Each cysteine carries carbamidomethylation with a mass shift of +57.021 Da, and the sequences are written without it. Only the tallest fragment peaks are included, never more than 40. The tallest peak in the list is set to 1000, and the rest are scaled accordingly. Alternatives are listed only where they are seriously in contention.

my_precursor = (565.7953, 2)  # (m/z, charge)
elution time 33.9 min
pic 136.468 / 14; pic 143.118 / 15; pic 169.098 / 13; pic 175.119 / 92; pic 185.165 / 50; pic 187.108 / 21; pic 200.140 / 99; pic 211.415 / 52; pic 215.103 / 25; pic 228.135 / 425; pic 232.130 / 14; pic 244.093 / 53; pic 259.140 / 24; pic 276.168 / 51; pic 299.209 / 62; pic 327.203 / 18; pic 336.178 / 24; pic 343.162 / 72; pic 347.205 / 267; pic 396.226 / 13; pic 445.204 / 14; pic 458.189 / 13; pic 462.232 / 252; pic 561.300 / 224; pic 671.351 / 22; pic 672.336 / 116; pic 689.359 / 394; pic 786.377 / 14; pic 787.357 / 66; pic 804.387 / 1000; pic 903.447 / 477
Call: GGIVDQVDATR, 99%
Modified residues: none
Elemental formula: C46H79N15O18
Calculated monoisotopic mass: 1129.5728 Da
Mass error: +2.9 ppm
Backbone bonds with an ion: 8 of 10
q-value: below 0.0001
From protein: DNA-directed RNA polymerase subunit beta (rpoB, Q57CP8)
Location: 731-741
Protein's organism: Brucella abortus
Measured neutral mass: 1129.576 Da
Order taken from the database: G1-I3
Ions assigned:
m/z 175.119: y1
m/z 276.168: y2
m/z 347.205: y3
m/z 462.232: y4
m/z 561.300: y5
m/z 689.359: y6
m/z 804.387: y7
m/z 903.447: y8
m/z 228.135: b3
m/z 327.203: b4
m/z 259.140: y2-NH3
m/z 445.204: y4-NH3
m/z 671.351: y6-H2O
m/z 672.336: y6-NH3
m/z 336.178: y6-H2O²⁺
m/z 786.377: y7-H2O
m/z 787.357: y7-NH3
m/z 200.140: a3
m/z 299.209: a4
m/z 187.108: internal-VD-CO
m/z 215.103: internal-VD
m/z 244.093: internal-DQ
m/z 343.162: internal-VDQ
m/z 458.189: internal-DQVD

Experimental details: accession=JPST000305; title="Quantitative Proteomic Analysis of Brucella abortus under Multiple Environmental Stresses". The sample was obtained from Brucella abortus. Conditions of this sample: strain: 104-M; material: cells. The protein sample was treated with trypsin for digestion. Instrument for these spectra: Q Exactive.